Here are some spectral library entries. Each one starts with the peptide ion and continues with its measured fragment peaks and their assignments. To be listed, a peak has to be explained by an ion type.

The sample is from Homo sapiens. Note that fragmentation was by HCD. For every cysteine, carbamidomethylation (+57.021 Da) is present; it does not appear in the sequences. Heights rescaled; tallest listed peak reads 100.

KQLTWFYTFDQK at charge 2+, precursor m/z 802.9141
120.083	20	immonium F
129.104	100	y1-H2O
130.088	20	y1-NH3
136.078	22	immonium Y
147.115	25	y1
159.094	54	immonium W
239.153	38	b2-H2O
240.137	50	b2-NH3
242.153	21	int QL
257.164	51	b2
258.147	73	y2-NH3
275.175	56	y2
352.237	8	b3-H2O
370.249	24	b3
390.203	24	y3
453.286	9	b4-H2O
471.297	17	b4
537.275	20	y4
638.324	43	y5
657.378	18	b5
793.910	21	prec-H2O(2+)
794.409	27	prec-NH3(2+)
948.457	62	y7
1134.549	34	y8
1235.582	57	y9
1330.661	42	b10
1348.675	69	y10
1459.710	9	y11-NH3
Chance of being right: 0.99

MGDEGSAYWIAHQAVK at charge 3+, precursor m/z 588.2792
129.102	15	y1-H2O
130.086	17	y1-NH3
136.076	36	immonium Y
147.113	26	y1
159.091	50	immonium W
161.074	13	a2
173.056	13	int GD
189.069	23	b2
209.103	11	int AH
245.076	16	int DE
246.181	13	y2
266.124	13	int HQ
302.097	18	int GDE
304.096	28	b3
317.218	14	y3
337.161	19	int AHQ
350.149	11	int YW
408.196	15	int AHQA
428.249	12	y4-NH3
436.232	11	int HQAV
445.276	26	y4
476.770	11	y8(2+)
582.336	50	y5
653.373	100	y6
665.848	20	y12(2+)
730.370	11	y13(2+)
766.456	74	y7
816.393	33	y15(2+)
952.535	72	y8
1115.598	35	y9
1186.637	14	y10
Chance of being right: 0.99

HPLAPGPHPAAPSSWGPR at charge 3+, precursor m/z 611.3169
110.072	100	immonium H
141.102	15	int AP-CO
155.081	6	int PG
169.097	20	int AP
183.149	14	int PL-CO
207.124	8	a2
211.144	13	int PL
235.119	32	b2
240.134	10	int PAA
282.181	6	int PLA
330.192	14	b3-H2O
389.193	9	int PGPH
555.303	13	b6-H2O
573.315	13	b6
670.367	7	b7
707.354	18	y14(2+)
742.874	7	y15(2+)
786.389	30	y7
857.427	13	y8
928.463	11	y9
1025.516	47	y10
Chance of being right: 0.99

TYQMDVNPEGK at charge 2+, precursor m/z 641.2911
101.071	26	immonium Q
129.102	14	y1-H2O
130.086	7	y1-NH3
136.076	29	immonium Y
147.113	16	y1
199.107	3	int PE-CO
204.134	22	y2
227.102	4	int PE
237.123	100	a2
265.118	6	b2
292.129	6	int YQ
375.133	4	int QMD
393.175	5	b3
430.229	50	y4
500.231	18	y9-H2O(2+)
544.270	12	y5
643.337	6	y6
758.368	21	y7
889.408	31	y8
1000.437	21	y9-NH3
1017.460	17	y9
Chance of being right: 0.99

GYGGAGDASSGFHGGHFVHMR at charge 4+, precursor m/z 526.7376
175.119	14	y1
186.087	8	int GGA
193.097	100	a2
221.092	18	b2
244.092	12	int AGD
443.218	18	y3
539.260	37	y9(2+)
641.297	33	y11(2+)
684.823	35	y12(2+)
728.332	55	y13(2+)
763.859	40	y14(2+)
764.361	41	y14(2+)+i
821.382	11	y15(2+)
821.876	17	y15(2+)+i
849.882	28	y16(2+)
850.384	43	y16(2+)+i
940.461	32	y8
1077.523	14	y9
Chance of being right: 0.99